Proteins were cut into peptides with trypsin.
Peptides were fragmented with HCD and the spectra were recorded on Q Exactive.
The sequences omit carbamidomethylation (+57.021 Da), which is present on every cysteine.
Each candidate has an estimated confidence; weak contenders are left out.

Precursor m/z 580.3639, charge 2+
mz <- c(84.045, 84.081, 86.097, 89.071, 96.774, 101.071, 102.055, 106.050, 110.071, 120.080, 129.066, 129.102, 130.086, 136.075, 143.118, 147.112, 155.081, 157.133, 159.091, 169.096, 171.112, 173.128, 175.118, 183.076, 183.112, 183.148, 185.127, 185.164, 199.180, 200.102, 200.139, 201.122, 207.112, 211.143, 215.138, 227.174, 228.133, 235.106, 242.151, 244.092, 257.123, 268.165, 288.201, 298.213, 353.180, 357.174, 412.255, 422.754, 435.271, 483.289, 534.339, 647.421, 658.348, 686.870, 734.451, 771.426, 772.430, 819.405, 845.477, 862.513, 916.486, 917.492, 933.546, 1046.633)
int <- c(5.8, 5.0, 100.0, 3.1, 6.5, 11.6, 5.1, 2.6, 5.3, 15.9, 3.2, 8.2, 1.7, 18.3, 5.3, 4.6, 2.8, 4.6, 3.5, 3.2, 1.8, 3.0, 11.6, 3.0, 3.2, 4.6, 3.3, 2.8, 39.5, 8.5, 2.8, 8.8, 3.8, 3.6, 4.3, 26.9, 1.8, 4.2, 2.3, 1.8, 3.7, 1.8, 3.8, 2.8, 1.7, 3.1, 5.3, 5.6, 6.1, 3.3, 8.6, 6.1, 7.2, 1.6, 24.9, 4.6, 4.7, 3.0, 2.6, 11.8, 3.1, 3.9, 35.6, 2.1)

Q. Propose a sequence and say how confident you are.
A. LLAQSIVFIR
Certainty: 99%

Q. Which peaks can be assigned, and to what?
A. 84.05 = imm. Q-NH3 | 86.10 = imm. L/I | 101.07 = imm. Q | 120.08 = imm. F | 157.13 = internal LA-CO | 173.13 = internal SI-CO | 175.12 = y1 | 183.11 = internal SI-H2O | 185.13 = internal LA | 199.18 = a2 | 200.10 = internal AQ | 201.12 = internal SI | 227.17 = b2 | 288.20 = y2 | 298.21 = b3 | 422.75 = y7-H2O²⁺ | 435.27 = y3 | 534.34 = y4 | 647.42 = y5 | 734.45 = y6 | 845.48 = y7-NH3 | 862.51 = y7 | 933.55 = y8 | 1046.63 = y9

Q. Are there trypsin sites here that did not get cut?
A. None.